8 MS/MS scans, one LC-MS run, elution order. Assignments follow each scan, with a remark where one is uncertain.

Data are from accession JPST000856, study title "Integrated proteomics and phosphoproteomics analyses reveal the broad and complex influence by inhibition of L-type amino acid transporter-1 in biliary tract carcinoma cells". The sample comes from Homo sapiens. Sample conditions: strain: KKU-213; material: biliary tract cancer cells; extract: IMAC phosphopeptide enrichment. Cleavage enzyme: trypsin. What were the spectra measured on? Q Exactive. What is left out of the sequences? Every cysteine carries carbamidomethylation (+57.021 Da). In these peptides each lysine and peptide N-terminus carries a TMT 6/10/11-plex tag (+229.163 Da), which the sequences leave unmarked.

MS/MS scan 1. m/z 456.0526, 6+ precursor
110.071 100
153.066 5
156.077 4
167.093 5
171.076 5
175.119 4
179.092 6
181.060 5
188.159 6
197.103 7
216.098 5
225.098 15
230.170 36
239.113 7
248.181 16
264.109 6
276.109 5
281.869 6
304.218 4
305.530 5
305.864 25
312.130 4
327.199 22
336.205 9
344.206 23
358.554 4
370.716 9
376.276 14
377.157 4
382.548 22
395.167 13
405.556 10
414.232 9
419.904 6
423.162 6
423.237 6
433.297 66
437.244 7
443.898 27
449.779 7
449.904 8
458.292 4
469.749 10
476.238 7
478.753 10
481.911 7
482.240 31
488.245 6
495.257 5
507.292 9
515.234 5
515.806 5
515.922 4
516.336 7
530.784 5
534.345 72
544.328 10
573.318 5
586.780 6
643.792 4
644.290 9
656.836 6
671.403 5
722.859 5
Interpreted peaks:
376.276: y1 +K
433.297: y2 +G
534.345: y3 +T
671.403: y4 +H
336.205: y4++
423.237: y6++ +SS
530.784: y8++ +SQ
458.292: b4++
305.864: b4+++
515.806: b5++ +D
344.206: b5+++
573.318: b6++ +D
382.548: b6+++
516.336: y3-H2O
327.199: y4-H2O++
370.716: y5-H2O++
414.232: y6-H2O++
478.753: y7-NH3++
449.779: b4-NH3++
507.292: b5-NH3++
722.859: b9-H3PO4++
197.103: internal SH-CO
216.098: internal SQ
225.098: internal SH
239.113: internal HT
312.130: internal SSH
110.071: imm(H)
230.170: whole tag
Rank 1: GRKDDDS(+79.97)DDESQSSHTGK, 85%; or GRKDDDSDDESQSS(+79.97)HTGK, 5%
The site of the modification is ambiguous.

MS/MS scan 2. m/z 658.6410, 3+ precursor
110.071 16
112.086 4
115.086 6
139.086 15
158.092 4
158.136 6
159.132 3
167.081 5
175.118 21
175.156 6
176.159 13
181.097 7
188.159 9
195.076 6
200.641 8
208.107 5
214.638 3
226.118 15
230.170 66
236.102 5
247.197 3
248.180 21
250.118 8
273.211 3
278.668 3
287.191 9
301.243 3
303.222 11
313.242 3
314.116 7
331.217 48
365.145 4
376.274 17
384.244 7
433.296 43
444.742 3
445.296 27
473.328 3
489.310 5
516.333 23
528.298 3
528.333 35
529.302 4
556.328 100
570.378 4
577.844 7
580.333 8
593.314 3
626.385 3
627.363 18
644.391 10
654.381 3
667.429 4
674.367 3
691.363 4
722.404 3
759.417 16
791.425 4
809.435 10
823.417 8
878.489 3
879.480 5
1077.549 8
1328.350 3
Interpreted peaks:
376.274: y1 +K
433.296: y2 +G
580.333: y3 +M(+15.99)
823.417: y5 +DQ
331.217: b1 +T
556.328: b3 +PQ
516.333: y3-CH4SO
644.391: y4-CH4SO
691.363: y4-NH3
759.417: y5-CH4SO
722.404: b5-H2O
809.435: b6-H3PO4
303.222: a1
528.333: a3
230.170: whole tag
Rank 1: TPQPSS(+79.97)PM(+15.99)DQM(+15.99)GK, 75%; or TPQPS(+79.97)SPM(+15.99)DQM(+15.99)GK, 25%
The site of the modification is ambiguous.

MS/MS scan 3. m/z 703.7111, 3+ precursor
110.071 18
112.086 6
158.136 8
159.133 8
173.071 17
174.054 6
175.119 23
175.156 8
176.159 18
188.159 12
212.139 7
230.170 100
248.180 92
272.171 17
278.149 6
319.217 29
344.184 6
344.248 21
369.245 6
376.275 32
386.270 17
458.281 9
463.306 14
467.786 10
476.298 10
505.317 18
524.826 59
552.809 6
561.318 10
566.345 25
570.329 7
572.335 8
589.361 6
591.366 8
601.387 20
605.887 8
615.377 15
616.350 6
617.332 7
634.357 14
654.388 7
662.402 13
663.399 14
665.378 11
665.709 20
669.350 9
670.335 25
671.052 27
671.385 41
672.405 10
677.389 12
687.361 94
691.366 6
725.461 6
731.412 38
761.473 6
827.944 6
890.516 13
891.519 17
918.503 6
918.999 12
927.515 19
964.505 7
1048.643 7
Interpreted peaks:
376.275: y1 +K
463.306: y2 +S
591.366: y3 +Q
662.402: y4 +A
761.473: y5 +V
890.516: y6 +E
386.270: b1 +R
654.388: b4-H3PO4
561.318: b8-H3PO4++
671.052: p-H3PO4+++
112.086: imm(R-NH3)
230.170: whole tag
671.385: p-H3PO4+++ 13C
Rank 1: RAQS(+79.97)VPRDEVAQSK, 90%

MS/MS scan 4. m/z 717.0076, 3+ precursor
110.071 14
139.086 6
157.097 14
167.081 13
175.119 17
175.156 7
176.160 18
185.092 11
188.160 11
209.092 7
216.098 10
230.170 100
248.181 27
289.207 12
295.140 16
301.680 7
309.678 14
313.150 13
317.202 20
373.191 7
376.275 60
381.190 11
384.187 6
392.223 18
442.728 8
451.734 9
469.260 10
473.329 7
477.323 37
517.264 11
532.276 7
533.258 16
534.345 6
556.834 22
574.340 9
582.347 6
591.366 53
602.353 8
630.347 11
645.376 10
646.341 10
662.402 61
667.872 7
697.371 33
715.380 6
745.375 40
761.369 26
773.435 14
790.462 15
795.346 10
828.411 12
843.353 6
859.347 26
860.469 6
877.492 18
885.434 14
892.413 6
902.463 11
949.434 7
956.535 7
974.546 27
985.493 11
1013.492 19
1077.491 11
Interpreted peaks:
376.275: y1 +K
477.323: y2 +T
591.366: y3 +N
662.402: y4 +A
790.462: y5 +Q
877.492: y6 +S
974.546: y7 +P
317.202: b1 +S
859.347: b5
574.340: y3-NH3
645.376: y4-NH3
773.435: y5-NH3
860.469: y6-NH3
956.535: y7-H2O
533.258: b3-H3PO4
646.341: b4-H3PO4
761.369: b5-H3PO4
795.346: b5-CH4SO
892.413: b6-H3PO4
949.434: b7-H3PO4
1077.491: b8-H3PO4
289.207: a1
157.097: internal PS-CO
167.081: internal PS-H2O
185.092: internal PS
216.098: internal SQ
295.140: internal QPS-H2O
313.150: internal QPS
384.187: internal PSQA
230.170: whole tag
Rank 1: SM(+15.99)S(+79.97)LDMGQPSQANTK, 65%; or SMS(+79.97)LDM(+15.99)GQPSQANTK, 30%
The site of the modification is ambiguous.

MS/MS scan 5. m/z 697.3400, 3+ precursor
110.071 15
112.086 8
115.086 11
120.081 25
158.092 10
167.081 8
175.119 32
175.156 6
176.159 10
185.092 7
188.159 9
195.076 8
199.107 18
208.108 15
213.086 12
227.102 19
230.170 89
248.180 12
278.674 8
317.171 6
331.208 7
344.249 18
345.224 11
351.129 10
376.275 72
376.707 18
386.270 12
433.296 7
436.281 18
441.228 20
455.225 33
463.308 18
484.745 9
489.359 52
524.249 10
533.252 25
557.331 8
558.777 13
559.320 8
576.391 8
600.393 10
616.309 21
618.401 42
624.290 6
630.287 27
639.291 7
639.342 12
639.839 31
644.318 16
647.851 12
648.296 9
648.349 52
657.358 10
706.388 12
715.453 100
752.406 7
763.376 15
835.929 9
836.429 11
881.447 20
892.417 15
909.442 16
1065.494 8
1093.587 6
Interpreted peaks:
376.275: y1 +K
489.359: y2 +L
618.401: y3 +E
715.453: y4 +P
386.270: b1 +R
317.171: b3++ +SC
909.442: b5 +FE
455.225: b5++
600.393: y3-H2O
616.309: b3-NH3
763.376: b4-NH3
892.417: b5-NH3
1065.494: b7-H3PO4
533.252: b7-H3PO4++
639.291: b9-H3PO4++
881.447: a5
112.086: imm(R-NH3)
120.081: imm(F)
230.170: whole tag
Rank 1: RSCFESS(+79.97)PDPELK, 80%; or RSCFES(+79.97)SPDPELK, 15%
The site of the modification is ambiguous.

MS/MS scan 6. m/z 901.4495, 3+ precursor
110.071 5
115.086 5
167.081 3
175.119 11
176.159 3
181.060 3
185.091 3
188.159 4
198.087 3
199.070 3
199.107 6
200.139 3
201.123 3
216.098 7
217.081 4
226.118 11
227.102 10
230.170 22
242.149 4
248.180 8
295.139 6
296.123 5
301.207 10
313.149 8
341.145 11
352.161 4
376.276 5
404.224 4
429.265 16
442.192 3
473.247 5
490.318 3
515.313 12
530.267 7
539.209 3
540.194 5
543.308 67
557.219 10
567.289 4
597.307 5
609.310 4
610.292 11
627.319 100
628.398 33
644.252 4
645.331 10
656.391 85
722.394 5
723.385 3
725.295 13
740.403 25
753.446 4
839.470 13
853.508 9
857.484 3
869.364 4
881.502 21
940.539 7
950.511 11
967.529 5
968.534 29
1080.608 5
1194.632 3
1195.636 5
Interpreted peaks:
175.119: y1 +R
404.224: y3 +QT
725.295: y6 +PGS(+79.97)
301.207: b1 +A
429.265: b2 +Q
543.308: b3 +N
656.391: b4 +L
753.446: b5 +P
881.502: b6 +Q
968.534: b7 +S
1194.632: b9 +PE
473.247: y4-H3PO4
530.267: y5-H3PO4
627.319: y6-H3PO4
740.403: y7-H3PO4
839.470: y8-H3PO4
967.529: y9-H3PO4
1080.608: y10-H3PO4
1195.636: y11-H3PO4
515.313: a3
628.398: a4
853.508: a6
940.539: a7
167.081: internal SP-H2O
185.091: internal SP
198.087: internal QS-H2O
199.070: internal TD-H2O
199.107: internal PE-CO
216.098: internal QS
217.081: internal TD
226.118: internal PQ
227.102: internal PE
242.149: internal LQ
295.139: internal PQS-H2O
313.149: internal PQS
341.145: internal PEN
442.192: internal QSPE
557.219: internal PENTD
230.170: whole tag
Rank 1: AQNLPQSPENTDLQVIPGS(+79.97)QTR, 90%; or AQNLPQSPENTDLQVIPGSQT(+79.97)R, 5%
The site of the modification is ambiguous.

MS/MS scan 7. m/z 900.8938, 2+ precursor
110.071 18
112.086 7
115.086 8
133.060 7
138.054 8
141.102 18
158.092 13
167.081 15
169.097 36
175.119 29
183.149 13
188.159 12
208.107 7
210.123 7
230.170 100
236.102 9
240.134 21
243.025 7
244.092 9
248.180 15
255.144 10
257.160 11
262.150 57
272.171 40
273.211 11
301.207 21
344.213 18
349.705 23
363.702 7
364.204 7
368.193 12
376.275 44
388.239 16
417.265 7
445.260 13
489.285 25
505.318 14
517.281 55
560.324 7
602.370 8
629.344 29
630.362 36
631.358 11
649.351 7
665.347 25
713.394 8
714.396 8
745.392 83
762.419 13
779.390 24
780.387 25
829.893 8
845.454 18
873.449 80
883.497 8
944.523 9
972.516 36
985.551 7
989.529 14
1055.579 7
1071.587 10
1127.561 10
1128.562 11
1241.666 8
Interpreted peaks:
175.119: y1 +R
262.150: y2 +S
344.213: b1 +N
445.260: b2 +T
649.351: b4 +FG
158.092: y1-NH3
417.265: a2
112.086: imm(R-NH3)
230.170: whole tag
Rank 1: NTFGS(+79.97)TSLCFDSR, 50%; or NTFGST(+79.97)SLCFDSR, 20%; or NTFGSTS(+79.97)LCFDSR, 15%
The site of the modification is ambiguous.

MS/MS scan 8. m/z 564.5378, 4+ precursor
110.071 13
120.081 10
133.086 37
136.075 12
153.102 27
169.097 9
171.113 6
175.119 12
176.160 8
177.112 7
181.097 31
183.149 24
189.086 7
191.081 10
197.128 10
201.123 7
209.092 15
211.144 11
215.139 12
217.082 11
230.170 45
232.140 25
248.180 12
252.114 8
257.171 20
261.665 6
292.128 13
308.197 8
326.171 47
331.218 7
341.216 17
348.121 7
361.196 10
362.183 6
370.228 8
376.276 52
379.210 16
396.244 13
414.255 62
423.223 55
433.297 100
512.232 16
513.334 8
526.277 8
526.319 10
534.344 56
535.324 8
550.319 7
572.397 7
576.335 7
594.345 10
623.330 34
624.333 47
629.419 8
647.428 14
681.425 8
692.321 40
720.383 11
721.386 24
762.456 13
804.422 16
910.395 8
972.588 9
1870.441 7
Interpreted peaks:
376.276: y1 +K
433.297: y2 +G
534.344: y3 +T
647.428: y4 +L
762.456: y5 +D
972.588: y7 +PL
535.324: y8++ +P
331.218: b1 +T
512.232: b2 +T(+79.97)
629.419: y4-H2O
526.319: y8-H2O++
414.255: b2-H3PO4
692.321: b4-H2O
910.395: b6-H2O
308.197: internal PPL
326.171: internal PLD
348.121: internal MSE
423.223: internal PPLD
230.170: whole tag
Rank 1: TT(+79.97)PTMSEEPPLDLTGK, 98%